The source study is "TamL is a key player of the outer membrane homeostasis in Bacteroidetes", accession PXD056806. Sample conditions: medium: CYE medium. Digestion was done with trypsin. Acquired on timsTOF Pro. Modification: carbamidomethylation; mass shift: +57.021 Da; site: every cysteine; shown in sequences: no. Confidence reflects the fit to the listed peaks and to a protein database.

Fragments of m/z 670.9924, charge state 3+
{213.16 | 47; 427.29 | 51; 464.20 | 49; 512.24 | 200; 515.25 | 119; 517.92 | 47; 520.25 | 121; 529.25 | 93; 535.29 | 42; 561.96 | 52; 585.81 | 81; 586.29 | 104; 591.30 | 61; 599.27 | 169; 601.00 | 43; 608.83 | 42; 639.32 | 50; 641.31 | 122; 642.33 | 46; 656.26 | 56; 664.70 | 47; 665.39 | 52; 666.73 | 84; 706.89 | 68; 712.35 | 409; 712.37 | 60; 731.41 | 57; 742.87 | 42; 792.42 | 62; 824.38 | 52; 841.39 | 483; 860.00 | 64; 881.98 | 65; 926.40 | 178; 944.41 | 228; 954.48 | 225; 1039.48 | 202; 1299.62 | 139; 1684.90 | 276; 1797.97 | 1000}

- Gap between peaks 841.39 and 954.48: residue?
  Observed difference: 113.09. Matching residue: leucine or isoleucine (L/I). Residue mass: 113.08.

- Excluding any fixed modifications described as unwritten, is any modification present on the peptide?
  No, there is none to report.

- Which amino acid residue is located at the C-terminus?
  K, that is, lysine.

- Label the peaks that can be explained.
  512.24 [y4], 599.27 [y5 +S], 712.35 [y6 +I], 841.39 [y7 +E], 954.48 [y8 +L], 642.33 [y11^2+ +ESI], 742.87 [y13^2+ +NS], 641.31 [b5], 944.41 [b8 +SES], 529.25 [b9^2+ +I], 1299.62 [b11 +LE], 824.38 [y7-NH3], 926.40 [b8-H2O], 464.20 [b8-NH3^2+], 1039.48 [b9-H2O], 520.25 [b9-H2O^2+]

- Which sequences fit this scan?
  LHEFNSESILEISYSDK
Estimated probability: 99%

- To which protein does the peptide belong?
  Starch-binding associating with outer membrane (SAMN05444388_101373, A0A1M5GES7), residues 268 to 284.